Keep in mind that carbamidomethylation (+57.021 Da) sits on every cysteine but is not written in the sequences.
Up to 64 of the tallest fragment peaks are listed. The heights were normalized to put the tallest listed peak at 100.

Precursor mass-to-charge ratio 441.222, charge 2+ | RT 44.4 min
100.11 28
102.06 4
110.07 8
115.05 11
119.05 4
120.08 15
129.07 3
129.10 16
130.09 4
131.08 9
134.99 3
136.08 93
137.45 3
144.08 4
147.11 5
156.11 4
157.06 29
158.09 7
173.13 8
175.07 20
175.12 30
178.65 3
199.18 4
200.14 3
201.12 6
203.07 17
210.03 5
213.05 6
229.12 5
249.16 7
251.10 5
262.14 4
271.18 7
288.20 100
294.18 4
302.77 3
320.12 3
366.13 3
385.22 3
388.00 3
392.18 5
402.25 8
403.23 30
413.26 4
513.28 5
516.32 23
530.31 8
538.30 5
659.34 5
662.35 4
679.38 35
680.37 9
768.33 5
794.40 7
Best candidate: SDYLDLR
Probability: 0.99
Modifications: none; Molecular formula: C38H60N10O14; Theoretical neutral mass: 880.4290 Da; Backbone bonds with an ion: 6 of 6; Residues the ladder does not order: none
Peaks accounted for: 175.12 -> y1, 288.20 -> y2, 403.23 -> y3, 516.32 -> y4, 679.38 -> y5, 794.40 -> y6, 203.07 -> b2, 366.13 -> b3, 158.09 -> y1-17, 271.18 -> y2-17, 385.22 -> y3-18, 662.35 -> y5-17, 175.07 -> a2, 201.12 -> LD-28 internal, 229.12 -> LD internal, 392.18 -> DYL internal, 136.08 -> imm Y

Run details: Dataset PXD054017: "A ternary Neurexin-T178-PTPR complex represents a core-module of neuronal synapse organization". Species in the dataset: Mus musculus and Rattus norvegicus. Peptides were produced with trypsin as the protease.